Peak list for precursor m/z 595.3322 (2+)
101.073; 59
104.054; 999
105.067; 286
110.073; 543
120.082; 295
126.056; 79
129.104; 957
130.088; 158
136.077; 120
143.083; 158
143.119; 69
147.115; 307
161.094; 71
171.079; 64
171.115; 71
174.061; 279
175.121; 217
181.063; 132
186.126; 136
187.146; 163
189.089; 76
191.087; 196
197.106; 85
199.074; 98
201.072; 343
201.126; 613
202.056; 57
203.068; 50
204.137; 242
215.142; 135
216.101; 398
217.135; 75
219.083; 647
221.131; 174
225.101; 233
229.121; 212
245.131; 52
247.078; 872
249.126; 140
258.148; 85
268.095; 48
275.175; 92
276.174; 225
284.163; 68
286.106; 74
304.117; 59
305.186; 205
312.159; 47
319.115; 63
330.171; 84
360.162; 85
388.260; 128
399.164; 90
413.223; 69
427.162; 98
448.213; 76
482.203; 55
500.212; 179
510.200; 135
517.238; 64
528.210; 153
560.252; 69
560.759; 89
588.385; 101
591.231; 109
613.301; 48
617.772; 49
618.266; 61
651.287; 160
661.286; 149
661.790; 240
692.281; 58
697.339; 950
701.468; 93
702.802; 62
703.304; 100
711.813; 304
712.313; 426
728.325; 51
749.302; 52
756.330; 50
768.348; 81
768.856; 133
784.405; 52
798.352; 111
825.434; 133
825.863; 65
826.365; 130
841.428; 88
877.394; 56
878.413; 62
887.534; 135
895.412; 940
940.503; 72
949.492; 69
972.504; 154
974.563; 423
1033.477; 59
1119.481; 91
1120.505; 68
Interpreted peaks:
- 147.115: y1 +K
- 275.175: y2 +Q
- 388.260: y3 +L
- 588.385: y5 +SL
- 701.468: y6 +L
- 887.534: y8 +GE
- 974.563: y9 +S
- 216.101: b2 +SQ
- 129.104: y1-18
- 130.088: y1-17
- 258.148: y2-17
- 199.074: b2-17
- 286.106: b3-17
- 101.073: immonium Q
Peptide: SQSGELSLLQK (90%)
Theoretical neutral mass: 1188.6350 Da; Mass error: +12.5 ppm; Intensity explained: 17%; Backbone bonds with an ion: 7 of 10; Neutral mass: 1188.650 Da; Termini: one end was not made by the enzyme; Residues the ladder does not order: S1-Q2, G4-E5, S7-L8

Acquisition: Recorded for this sample: material: bacterial cells; medium: meat simulation medium; time: exponential growth phase. The digest was prepared with trypsin. Note that the data were acquired on Q Exactive HF-X with HCD fragmentation.